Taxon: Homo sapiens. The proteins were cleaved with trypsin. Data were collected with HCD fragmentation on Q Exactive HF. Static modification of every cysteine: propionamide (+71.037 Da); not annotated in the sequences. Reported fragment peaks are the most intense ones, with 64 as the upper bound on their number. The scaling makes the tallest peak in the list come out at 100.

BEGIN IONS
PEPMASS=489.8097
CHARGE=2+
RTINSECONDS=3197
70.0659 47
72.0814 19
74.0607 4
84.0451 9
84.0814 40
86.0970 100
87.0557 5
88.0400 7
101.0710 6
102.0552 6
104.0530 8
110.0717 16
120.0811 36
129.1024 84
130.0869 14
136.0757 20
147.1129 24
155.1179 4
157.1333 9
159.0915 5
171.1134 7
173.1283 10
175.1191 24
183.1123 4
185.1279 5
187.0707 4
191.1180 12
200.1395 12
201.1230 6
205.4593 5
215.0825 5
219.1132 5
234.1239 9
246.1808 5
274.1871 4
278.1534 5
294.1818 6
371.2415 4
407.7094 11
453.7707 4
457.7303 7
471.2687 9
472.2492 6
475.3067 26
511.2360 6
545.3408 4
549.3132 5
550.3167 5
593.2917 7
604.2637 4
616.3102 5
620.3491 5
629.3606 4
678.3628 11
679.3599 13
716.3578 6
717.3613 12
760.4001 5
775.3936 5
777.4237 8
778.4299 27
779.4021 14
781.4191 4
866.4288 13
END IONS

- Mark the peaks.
  147.1129: y1 +K; 246.1808: y2 +V; 185.1279: b2 +AL; 620.3491: b6; 129.1024: y1-H2O; 130.0869: y1-NH3; 157.1333: a2; 72.0814: imm. V; 84.0814: imm. K-NH3; 86.0970: imm. L/I; 87.0557: imm. N; 110.0717: imm. H

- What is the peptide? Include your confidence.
  ALAHNLLVK
Confidence in the match: highly likely, 95%

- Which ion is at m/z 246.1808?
  The peak at m/z 246.1808 is the ion y2, which here means the last 2 residues (VK), charge 1+.